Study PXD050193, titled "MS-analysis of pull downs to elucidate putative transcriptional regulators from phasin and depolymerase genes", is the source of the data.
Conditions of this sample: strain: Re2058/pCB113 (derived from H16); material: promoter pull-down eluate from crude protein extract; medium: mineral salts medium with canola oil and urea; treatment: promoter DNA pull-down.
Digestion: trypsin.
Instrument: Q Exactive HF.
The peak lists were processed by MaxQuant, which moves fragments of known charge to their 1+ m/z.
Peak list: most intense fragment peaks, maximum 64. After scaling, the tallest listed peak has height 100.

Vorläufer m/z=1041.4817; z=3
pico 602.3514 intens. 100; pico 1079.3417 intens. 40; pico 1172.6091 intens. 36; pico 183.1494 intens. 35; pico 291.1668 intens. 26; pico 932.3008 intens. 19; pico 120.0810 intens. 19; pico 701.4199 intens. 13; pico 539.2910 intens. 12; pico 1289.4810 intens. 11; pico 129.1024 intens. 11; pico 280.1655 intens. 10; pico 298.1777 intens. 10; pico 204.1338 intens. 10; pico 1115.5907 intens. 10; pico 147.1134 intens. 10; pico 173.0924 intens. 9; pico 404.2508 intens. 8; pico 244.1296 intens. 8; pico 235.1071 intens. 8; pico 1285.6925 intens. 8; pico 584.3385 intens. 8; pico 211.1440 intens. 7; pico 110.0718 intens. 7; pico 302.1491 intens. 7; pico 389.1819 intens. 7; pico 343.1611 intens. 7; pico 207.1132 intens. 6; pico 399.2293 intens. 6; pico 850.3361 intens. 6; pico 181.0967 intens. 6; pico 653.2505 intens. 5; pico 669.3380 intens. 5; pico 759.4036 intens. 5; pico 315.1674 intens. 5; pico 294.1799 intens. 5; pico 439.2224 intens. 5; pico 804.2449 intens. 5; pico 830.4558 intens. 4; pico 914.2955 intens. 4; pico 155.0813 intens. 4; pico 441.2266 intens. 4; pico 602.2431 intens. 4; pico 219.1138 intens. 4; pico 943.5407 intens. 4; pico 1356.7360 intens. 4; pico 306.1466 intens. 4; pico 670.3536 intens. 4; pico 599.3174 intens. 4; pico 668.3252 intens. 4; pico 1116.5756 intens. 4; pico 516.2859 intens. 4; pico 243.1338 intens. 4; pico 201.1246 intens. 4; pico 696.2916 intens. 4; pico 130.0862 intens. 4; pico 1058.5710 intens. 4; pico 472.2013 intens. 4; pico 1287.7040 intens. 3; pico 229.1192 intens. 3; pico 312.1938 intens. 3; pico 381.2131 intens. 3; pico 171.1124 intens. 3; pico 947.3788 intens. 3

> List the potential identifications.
{"DGDDLHC(+47.98)QM(+15.99)PISFATAALGGDLEVPTLSGK": 0.90}

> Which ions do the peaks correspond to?
Imm-H 110.07; Imm-F 120.08; y1-H2O 129.10; y1-NH3 130.09; y1 147.11; int AT-H2O 155.08; int LG 171.11; int AT 173.09; int PI-CO 183.15; int IS 201.12; y2 204.13; int SF-CO 207.11; int PI 211.14; int FA 219.11; int DL 229.12; int SF 235.11; int LE 243.13; int ATA 244.13; int PIS-H2O 280.17; y3 291.17; int PTL-H2O 294.18; int PIS 298.18; int SFA 306.15; int PTL 312.19; int ATAA 315.17; int LGGD 343.16; y4 404.25; y6-H2O 584.34; y6 602.35; b6 653.25; y14-NH3^2 670.35; y7 701.42; b7 804.24; y8 830.46; b8-H2O 914.30; b8 932.30; y9 943.54; y10 1058.57; b9 1079.34; y11 1115.59; y12 1172.61; y13 1285.69; b11 1289.48; y14 1356.74

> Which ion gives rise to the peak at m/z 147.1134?
m/z: 147.1134 | Ion: y1 | Description: the last residue (K), charge 1+

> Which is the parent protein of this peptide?
Chaperone protein DnaJ (dnaJ, Q0K758), residues 269 to 298.